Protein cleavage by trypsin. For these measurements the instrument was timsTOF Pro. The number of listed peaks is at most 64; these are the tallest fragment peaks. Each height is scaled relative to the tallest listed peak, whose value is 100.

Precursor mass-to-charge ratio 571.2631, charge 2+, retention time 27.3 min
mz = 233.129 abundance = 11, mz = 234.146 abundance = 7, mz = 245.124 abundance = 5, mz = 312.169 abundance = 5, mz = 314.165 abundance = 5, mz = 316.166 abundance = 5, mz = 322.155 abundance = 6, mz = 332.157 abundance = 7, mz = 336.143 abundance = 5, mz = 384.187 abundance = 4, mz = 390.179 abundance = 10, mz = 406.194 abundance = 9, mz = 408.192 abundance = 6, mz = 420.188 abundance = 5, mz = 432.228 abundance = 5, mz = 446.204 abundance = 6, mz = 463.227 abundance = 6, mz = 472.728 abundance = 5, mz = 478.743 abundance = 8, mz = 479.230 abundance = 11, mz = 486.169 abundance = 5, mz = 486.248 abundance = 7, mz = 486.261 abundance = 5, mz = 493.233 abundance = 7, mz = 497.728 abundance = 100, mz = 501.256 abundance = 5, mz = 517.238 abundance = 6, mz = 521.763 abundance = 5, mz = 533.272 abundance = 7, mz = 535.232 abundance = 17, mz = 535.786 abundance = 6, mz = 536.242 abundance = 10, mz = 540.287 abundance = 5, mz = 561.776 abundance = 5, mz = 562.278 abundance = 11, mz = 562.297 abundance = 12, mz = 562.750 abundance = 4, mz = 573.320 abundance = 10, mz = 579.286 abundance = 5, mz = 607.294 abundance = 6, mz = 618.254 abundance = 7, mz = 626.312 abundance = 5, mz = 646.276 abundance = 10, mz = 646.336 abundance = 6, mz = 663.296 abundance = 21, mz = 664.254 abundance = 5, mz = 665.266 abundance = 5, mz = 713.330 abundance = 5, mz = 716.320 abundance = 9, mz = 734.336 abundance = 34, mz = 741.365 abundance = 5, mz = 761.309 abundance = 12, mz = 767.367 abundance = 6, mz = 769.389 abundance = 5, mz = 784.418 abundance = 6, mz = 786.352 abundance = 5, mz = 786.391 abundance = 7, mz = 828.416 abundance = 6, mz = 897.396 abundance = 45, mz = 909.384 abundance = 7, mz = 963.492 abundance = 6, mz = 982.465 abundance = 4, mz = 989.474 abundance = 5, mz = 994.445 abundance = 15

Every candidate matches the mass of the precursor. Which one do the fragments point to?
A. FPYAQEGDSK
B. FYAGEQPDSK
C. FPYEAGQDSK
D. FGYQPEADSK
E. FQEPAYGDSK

A. Match counts for b and y ions: 13 for A, 3 for B, 7 for C, 3 for D and 4 for E.

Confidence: 0.99
Fragment assignments: 234.15: y(2); 406.19: y(4); 535.23: y(5); 663.30: y(6); 332.16: y(6)(2+); 734.34: y(7); 897.40: y(8); 994.45: y(9); 497.73: y(9)(2+); 245.12: b(2); 408.19: b(3); 479.23: b(4); 607.29: b(5); 646.28: y(6)-NH3; 716.32: y(7)-H2O; 390.18: b(3)-H2O; 562.75: prec-NH3(2+)